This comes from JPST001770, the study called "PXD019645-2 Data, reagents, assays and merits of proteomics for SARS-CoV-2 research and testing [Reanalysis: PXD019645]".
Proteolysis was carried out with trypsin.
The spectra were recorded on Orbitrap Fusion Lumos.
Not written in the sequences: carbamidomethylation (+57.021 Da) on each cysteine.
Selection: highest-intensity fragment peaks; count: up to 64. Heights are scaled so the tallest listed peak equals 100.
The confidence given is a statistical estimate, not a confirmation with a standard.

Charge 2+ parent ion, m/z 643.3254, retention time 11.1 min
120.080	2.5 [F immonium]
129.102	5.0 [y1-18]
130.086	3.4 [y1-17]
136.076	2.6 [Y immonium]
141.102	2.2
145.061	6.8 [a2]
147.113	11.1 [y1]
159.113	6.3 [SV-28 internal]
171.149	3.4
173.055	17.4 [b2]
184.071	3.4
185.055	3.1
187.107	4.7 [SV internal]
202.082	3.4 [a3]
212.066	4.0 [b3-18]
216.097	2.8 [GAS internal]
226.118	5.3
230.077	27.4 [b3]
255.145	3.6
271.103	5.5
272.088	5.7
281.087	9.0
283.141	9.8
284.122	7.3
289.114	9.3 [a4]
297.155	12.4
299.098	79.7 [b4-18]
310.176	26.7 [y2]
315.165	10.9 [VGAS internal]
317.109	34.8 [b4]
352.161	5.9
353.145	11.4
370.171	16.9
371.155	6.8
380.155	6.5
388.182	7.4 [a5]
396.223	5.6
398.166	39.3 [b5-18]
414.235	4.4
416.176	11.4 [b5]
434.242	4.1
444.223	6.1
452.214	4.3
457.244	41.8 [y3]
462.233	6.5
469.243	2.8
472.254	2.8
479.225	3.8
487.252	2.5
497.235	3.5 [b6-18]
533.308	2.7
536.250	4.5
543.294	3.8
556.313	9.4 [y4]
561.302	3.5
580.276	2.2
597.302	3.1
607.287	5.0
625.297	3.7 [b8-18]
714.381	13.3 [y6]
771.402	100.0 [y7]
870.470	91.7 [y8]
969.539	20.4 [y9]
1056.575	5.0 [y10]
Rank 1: DGGSVVGASVFYK
Probability correct: 0.99
Other possibilities: none in contention
Modified residues: none
Calculated monoisotopic mass: 1284.6350 Da
Precursor mass error: +1.0 ppm
Share of listed intensity explained: 77%
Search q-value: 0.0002
Observed mass: 1284.636 Da
Order not fixed by the main ion series: D1-G2, A8-S9